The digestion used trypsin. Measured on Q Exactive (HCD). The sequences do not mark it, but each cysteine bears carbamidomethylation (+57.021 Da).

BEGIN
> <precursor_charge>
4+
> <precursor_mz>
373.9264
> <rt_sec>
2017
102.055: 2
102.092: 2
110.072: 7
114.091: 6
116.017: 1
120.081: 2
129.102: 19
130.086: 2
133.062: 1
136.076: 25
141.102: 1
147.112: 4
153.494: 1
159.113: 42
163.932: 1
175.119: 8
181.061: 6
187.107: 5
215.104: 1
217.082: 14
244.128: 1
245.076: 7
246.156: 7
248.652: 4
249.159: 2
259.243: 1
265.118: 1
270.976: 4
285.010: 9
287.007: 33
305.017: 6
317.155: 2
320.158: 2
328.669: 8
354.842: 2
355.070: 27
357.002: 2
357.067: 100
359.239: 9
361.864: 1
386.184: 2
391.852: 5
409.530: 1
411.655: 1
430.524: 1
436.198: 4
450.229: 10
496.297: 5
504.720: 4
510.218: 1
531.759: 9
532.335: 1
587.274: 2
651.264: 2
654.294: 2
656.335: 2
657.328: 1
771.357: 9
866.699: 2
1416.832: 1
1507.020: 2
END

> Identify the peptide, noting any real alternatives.
SVDEYKDCHLAR
Posterior probability: 0.99

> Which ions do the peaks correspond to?
- 175.119: y(1)
- 246.156: y(2)
- 359.239: y(3)
- 496.297: y(4)
- 248.652: y(4)^2
- 656.335: y(5)
- 328.669: y(5)^2
- 771.357: y(6)
- 386.184: y(6)^2
- 450.229: y(7)^2
- 531.759: y(8)^2
- 354.842: y(8)^3
- 436.198: y(10)^3
- 187.107: b(2)
- 320.158: y(5)-NH3^2
- 587.274: y(9)-H2O^2
- 159.113: a(2)
- 102.055: imm E
- 110.072: imm H
- 136.076: imm Y

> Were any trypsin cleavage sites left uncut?
Uncut after K6; total 1.

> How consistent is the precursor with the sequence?
Theory gives m/z 373.9267; the error is then -0.8 ppm.

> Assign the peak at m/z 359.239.
That peak, m/z 359.239, is y(3): the last 3 residues (LAR), charge 1+.